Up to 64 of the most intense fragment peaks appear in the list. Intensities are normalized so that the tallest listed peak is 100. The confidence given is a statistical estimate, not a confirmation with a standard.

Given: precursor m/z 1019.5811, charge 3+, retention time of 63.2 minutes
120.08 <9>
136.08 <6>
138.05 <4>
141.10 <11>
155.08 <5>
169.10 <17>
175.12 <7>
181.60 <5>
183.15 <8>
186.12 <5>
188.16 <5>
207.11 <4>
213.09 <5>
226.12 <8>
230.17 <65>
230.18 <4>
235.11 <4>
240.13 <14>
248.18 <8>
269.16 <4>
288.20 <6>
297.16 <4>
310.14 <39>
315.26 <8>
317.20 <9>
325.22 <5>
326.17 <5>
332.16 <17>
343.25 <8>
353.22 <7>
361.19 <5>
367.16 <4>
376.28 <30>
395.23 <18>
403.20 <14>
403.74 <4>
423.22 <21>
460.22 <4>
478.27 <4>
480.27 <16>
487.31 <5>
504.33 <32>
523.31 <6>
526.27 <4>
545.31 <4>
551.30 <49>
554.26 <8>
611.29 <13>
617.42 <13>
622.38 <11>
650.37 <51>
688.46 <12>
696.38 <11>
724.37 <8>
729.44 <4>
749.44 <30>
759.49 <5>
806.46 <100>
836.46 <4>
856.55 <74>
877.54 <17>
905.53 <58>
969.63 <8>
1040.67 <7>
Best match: [+229.1629]-SYAVVGVPPDIMGIGPAYAIPAALQK[+229.1629] [99%]
PTMs: a TMT 6/10/11-plex tag on the N-terminus and a TMT 6/10/11-plex tag on K26
Calculated monoisotopic mass: 3055.7186 Da
Precursor error: +0.9 ppm
Bonds covered: 15 of 25
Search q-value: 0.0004
Identified fragments:
120.08 <9> (none)
136.08 <6> (imm(Y))
138.05 <4> (none)
141.10 <11> (PA-CO internal)
155.08 <5> (GP internal)
169.10 <17> (PA internal)
175.12 <7> (none)
181.60 <5> (none)
183.15 <8> (none)
186.12 <5> (none)
188.16 <5> (none)
207.11 <4> (YA-CO internal)
213.09 <5> (PD internal)
226.12 <8> (GPA internal)
230.17 <65> (whole tag)
230.18 <4> (none)
235.11 <4> (YA internal)
240.13 <14> (PAA internal)
248.18 <8> (none)
269.16 <4> (none)
288.20 <6> (none)
297.16 <4> (none)
310.14 <39> (PPD internal)
315.26 <8> (none)
317.20 <9> (b1)
325.22 <5> (none)
326.17 <5> (PDI internal)
332.16 <17> (PAY internal)
343.25 <8> (none)
353.22 <7> (VGVP internal)
361.19 <5> (none)
367.16 <4> (none)
376.28 <30> (y1)
395.23 <18> (none)
403.20 <14> (PAYA internal)
403.74 <4> (none)
423.22 <21> (PPDI internal)
460.22 <4> (none)
478.27 <4> (none)
480.27 <16> (b2)
487.31 <5> (y2-NH3)
504.33 <32> (y2)
523.31 <6> (a3)
526.27 <4> (none)
545.31 <4> (none)
551.30 <49> (b3)
554.26 <8> (PPDIM internal)
611.29 <13> (PPDIMG internal)
617.42 <13> (y3)
622.38 <11> (a4)
650.37 <51> (b4)
688.46 <12> (y4)
696.38 <11> (none)
724.37 <8> (none)
729.44 <4> (none)
749.44 <30> (b5)
759.49 <5> (y5)
806.46 <100> (b6)
836.46 <4> (none)
856.55 <74> (y6)
877.54 <17> (a7)
905.53 <58> (b7)
969.63 <8> (y7)
1040.67 <7> (y8)

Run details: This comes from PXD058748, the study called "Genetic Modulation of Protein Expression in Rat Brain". The sample analysed here came from Rattus norvegicus. The sample: material: whole brain. Cleaved with trypsin. Fragmentation: HCD; instrument: Orbitrap Fusion.